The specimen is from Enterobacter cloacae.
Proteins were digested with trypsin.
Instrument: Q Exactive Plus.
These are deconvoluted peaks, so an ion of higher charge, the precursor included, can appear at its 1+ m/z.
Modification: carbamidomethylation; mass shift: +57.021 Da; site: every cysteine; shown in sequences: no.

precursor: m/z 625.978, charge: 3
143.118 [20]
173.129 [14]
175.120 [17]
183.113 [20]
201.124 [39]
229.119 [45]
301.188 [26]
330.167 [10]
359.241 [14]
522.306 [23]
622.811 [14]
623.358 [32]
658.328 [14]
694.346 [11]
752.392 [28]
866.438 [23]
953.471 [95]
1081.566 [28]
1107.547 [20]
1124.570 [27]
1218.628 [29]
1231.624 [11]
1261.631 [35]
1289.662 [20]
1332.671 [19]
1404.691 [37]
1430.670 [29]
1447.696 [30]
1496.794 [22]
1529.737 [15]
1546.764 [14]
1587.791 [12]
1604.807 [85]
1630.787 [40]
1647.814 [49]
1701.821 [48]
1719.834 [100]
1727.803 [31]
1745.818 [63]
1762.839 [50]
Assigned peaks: none made
Candidate sequences: unidentified
Measured neutral mass: 1874.912 Da